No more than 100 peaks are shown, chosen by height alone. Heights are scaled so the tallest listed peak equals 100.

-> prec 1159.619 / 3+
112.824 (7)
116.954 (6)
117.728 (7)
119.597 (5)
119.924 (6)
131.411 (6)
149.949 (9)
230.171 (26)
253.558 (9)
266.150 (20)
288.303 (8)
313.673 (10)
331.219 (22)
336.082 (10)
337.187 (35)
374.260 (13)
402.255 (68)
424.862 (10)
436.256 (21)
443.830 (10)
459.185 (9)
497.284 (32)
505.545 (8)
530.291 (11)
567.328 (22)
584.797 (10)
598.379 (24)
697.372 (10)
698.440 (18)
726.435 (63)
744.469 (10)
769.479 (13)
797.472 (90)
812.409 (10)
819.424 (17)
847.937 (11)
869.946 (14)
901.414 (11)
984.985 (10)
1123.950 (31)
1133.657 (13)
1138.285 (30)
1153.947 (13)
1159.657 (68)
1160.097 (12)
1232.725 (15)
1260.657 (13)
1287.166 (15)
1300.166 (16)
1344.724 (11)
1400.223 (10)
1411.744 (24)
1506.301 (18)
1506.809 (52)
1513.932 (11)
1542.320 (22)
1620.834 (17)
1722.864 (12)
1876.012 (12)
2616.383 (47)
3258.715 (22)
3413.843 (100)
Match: (tmt)-TAPVQAPPAAVIVTETPEPAM(ox)TSGVYRPPGAR
Confidence: 0.90
PTMs: a TMT 6/10/11-plex tag on the N-terminus and oxidation on M21 | Theoretical neutral mass: 3475.8336 Da | Share of listed intensity explained: 47% | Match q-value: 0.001 | From protein: CDV3 homolog (CDV3, A0A8C0Z4G4) | Location: 143-174
Peak assignments:
whole tag: 230.17
internal APP: 266.15
b1: 331.22
internal APPA: 337.19
a2: 374.26
b2: 402.26
internal PPAAV: 436.26
y5: 497.28
y10^2: 530.29
b4: 598.38
a5: 698.44
b5: 726.44
a6: 769.48
b6: 797.47
b10: 1133.66
parent-CH4SO^3: 1138.29
parent-NH3^3: 1153.95
b11: 1232.73
y14-CH4SO: 1411.74
y26-CH4SO: 2616.38

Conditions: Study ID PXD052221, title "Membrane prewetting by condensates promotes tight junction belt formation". This one is from Canis lupus familiaris. Experimental condition: strain: MDCK-II. Proteolytic enzyme: trypsin. Instrument used: Orbitrap Fusion Lumos.